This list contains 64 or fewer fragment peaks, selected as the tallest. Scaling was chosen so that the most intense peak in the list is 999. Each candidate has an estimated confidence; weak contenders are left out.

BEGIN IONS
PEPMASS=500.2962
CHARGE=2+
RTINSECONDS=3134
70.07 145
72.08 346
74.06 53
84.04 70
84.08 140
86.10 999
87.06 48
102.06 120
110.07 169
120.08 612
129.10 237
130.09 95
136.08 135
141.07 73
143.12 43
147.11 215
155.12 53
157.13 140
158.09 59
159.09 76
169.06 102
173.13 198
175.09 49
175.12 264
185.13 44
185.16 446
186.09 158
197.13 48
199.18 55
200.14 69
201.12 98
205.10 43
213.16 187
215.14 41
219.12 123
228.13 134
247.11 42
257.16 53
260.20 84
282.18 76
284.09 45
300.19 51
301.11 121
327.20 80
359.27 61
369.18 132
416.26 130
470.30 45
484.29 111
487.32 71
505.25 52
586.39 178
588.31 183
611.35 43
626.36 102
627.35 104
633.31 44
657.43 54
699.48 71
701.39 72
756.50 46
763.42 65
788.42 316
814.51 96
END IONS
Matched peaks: {"147.11": "y(1)+", "260.20": "y(2)+", "359.27": "y(3)+", "487.32": "y(4)+", "586.39": "y(5)+", "699.48": "y(6)+", "814.51": "y(7)+", "186.09": "b(2)+", "301.11": "b(3)+", "129.10": "y(1)-H2O+", "130.09": "y(1)-NH3+", "470.30": "y(4)-NH3+", "169.06": "b(2)-NH3+", "284.09": "b(3)-NH3+", "158.09": "a(2)+", "327.20": "internal VQV", "72.08": "imm V", "84.04": "imm Q-NH3", "84.08": "imm K-NH3", "86.10": "imm L/I", "87.06": "imm N"}
Call: ANDLVQVLK
ID confidence: 0.99
Calculated monoisotopic mass: 998.5760 Da | Explained intensity: 39% | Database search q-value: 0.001 | Stretches of unproven order: A1-N2
Likely interfering peptide: VLSIGDGIAR (2+, m/z 500.79): y(1)+ 175.12, b(2)+ 213.16, b(3)+ 300.19, y(4)+ 416.26, y(6)+ 588.31, y(7)+ 701.39, y(8)+ 788.42

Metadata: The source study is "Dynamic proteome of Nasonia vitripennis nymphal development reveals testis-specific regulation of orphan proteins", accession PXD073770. This one is from Nasonia vitripennis. Digestion: trypsin. MS used: Q Exactive HF.